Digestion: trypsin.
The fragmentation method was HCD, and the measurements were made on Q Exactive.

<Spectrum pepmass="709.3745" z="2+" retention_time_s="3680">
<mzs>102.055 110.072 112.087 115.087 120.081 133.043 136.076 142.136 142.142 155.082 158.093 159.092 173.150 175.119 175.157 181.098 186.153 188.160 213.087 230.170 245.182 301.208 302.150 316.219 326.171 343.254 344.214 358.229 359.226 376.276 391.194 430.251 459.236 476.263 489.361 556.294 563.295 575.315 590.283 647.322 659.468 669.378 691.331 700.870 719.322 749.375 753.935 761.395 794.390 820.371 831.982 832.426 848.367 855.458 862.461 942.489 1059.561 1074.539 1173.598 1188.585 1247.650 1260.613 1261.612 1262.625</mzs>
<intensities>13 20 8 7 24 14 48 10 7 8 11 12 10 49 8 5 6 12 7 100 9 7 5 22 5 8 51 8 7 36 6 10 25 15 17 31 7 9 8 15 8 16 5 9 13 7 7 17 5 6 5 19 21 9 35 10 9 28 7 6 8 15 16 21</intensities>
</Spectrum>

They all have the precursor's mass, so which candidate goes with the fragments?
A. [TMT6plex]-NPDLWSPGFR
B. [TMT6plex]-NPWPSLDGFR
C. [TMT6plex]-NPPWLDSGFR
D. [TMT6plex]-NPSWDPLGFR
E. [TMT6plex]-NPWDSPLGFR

A ([TMT6plex]-NPDLWSPGFR). Matching the b and y ions to the spectrum gives 11 for A, 3 for B, 3 for C, 3 for D and 3 for E.

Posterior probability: 0.99
Identified fragments:
Imm-R-17	112.09
Imm-F	120.08
y(1)-17	158.09
Imm-W	159.09
y(1)	175.12
whole tag	230.17
int PGF	302.15
a(1)	316.22
int PDL	326.17
b(1)	344.21
y(4)-17	459.24
y(4)	476.26
b(3)	556.29
y(5)	563.30
b(4)	669.38
p-17^2	700.87
y(6)	749.38
b(5)	855.46
y(7)	862.46
b(6)	942.49
y(9)	1074.54